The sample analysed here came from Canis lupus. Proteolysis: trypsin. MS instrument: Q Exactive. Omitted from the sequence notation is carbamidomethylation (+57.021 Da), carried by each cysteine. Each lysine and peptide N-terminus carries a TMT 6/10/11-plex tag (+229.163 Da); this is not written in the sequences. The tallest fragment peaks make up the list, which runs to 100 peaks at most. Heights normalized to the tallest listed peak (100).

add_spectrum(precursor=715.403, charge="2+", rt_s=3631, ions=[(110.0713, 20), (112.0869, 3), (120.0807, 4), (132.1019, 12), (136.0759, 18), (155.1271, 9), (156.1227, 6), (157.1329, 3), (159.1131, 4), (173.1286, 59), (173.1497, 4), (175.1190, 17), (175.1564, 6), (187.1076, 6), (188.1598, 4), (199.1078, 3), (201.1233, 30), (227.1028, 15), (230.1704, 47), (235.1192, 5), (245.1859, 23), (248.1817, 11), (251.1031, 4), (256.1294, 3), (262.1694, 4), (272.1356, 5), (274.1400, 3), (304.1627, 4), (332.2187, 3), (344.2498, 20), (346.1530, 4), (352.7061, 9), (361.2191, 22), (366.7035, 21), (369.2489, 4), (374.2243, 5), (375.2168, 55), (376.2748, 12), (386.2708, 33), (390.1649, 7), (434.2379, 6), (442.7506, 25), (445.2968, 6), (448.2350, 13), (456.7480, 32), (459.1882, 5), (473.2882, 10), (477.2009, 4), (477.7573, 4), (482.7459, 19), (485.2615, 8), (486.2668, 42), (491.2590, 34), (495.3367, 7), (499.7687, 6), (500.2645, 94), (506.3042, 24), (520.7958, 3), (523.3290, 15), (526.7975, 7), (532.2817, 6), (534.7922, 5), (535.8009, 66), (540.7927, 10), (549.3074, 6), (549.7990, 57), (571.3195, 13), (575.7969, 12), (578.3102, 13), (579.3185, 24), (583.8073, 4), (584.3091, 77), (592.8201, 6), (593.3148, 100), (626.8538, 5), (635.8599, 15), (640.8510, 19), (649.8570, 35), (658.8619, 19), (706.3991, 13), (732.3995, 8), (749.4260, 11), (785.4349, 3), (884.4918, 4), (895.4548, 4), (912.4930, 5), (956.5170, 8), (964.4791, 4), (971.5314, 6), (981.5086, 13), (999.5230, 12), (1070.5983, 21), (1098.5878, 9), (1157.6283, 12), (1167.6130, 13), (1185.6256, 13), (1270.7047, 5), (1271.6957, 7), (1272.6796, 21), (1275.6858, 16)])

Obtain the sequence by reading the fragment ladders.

A neutral mass of 1428.791 Da follows from the precursor at m/z 715.403 with charge 2+.

Reading from the C-terminal end, the y series starts at water plus a proton (19.018):
y1 132.1019: +113.0841 = L/I
y2 245.1859: +113.0840 = L/I
y3 332.2187: +87.0328 = S
Delta mass, final y ion to intact peptide (MH+): 1097.58 = a stretch of undetermined residues

b series, N-terminal residue first, counted from a proton (1.007):
b1 386.2708: +385.2635 = R with the terminal +229.16
b2 523.3290: +137.0582 = H
b4 749.4260: +226.0970 = a gap, perhaps E + P
b5 912.4930: +163.0670 = Y
b6 999.5230: +87.0300 = S
b7 1098.5878: +99.0648 = V
b8 1185.6256: +87.0378 = S
MH+ less water exceeds the last b ion by 226.16, corresponding to possibly L/I + L/I

Result: RH[gap 226.0970]YSVSLL, incomplete where a mass is shown. Read L as L or I.

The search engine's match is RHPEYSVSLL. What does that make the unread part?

PE accounts for the 226.0970 gap (calc. 226.095).
Calculated mass 1428.793 Da; observed 1428.791 Da.

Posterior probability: 99%
Ions assigned: {"y1": 132.1019, "y2": 245.1859, "y3": 332.2187, "b1": 386.2708, "b2": 523.3290, "b4": 749.4260, "b5": 912.4930, "b5++": 456.7480, "b6": 999.5230, "b6++": 500.2645, "b7": 1098.5878, "b7++": 549.7990, "b8": 1185.6256, "b8++": 593.3148, "b9++": 649.8570, "b2-NH3": 506.3042, "b4-NH3": 732.3995, "b5-NH3": 895.4548, "b5-NH3++": 448.2350, "b6-H2O": 981.5086, "b6-H2O++": 491.2590, "b7-H2O++": 540.7927, "b8-H2O": 1167.6130, "b8-H2O++": 584.3091, "b9-H2O++": 640.8510, "a2": 495.3367, "a5": 884.4918, "a6": 971.5314, "a7": 1070.5983, "a8": 1157.6283, "prec-H2O++": 706.3991, "internal SV-CO": 159.1131, "internal SL-CO": 173.1286, "internal SV": 187.1076, "internal PE-CO": 199.1078, "internal SL": 201.1233, "internal PE": 227.1028, "internal HP": 235.1192, "internal YS": 251.1031, "internal SVS-H2O": 256.1294, "internal SVS": 274.1400, "internal PEY": 390.1649, "internal PEYS": 477.2009, "imm. H": 110.0713, "imm. R-NH3": 112.0869, "imm. Y": 136.0759, "whole tag": 230.1704}